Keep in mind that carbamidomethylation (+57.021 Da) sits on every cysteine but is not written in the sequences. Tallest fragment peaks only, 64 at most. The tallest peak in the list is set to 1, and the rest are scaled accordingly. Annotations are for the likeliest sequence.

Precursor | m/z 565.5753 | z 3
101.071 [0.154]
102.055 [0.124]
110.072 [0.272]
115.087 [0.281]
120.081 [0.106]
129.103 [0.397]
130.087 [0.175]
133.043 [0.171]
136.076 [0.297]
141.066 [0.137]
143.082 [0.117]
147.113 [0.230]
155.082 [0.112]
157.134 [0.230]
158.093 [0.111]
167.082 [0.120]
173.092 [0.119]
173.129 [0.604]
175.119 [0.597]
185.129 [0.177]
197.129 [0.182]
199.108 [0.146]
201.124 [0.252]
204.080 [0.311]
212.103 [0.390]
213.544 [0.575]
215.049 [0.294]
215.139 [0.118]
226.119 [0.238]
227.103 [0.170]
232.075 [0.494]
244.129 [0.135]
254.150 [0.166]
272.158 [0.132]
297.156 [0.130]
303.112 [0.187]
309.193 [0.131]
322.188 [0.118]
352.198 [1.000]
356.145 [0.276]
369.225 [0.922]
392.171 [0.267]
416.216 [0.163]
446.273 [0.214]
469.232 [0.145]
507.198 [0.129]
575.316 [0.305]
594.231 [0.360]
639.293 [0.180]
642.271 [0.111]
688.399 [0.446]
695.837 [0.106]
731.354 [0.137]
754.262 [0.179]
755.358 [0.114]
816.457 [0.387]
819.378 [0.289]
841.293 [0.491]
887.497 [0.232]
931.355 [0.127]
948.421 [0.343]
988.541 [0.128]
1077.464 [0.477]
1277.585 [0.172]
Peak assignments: y(1) = 175.119 | y(3) = 392.171 | y(4) = 507.198 | y(5) = 594.231 | y(6) = 754.262 | y(7) = 841.293 | b(6) = 642.271 | b(7) = 755.358 | y(1)-NH3 = 158.093 | b(2)-H2O = 141.066 | imm(Q) = 101.071 | imm(E) = 102.055 | imm(C(cam)) = 133.043
Candidate sequences: {"TGQPEELVSCSDCGR": "99%"}
Chemical formula: C65H107N21O28S2 | Precursor mass error: +0.3 ppm | Backbone bonds with an ion: 8 of 14 | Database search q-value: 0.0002 | Measured neutral mass: 1693.704 Da
Apparently also in the isolation window: ACALSIEESCRPGDK (3+), giving y(1) = 147.113 | b(2) = 232.075 | b(3) = 303.112 | y(4) = 416.216 | y(7) = 819.378 | y(8) = 948.421 | y(9) = 1077.464 | y(11) = 1277.585

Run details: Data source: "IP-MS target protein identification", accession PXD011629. Antibody cross-linked to CNBr-activated Sepharose 4B, pull-down from membrane or nuclear extracts; target band excised from Coomassie-stained SDS-PAGE, in-gel digested; LC-MS/MS on Q Exactive or LTQ Orbitrap Velos. The digestion used trypsin. The data were collected using HCD fragmentation.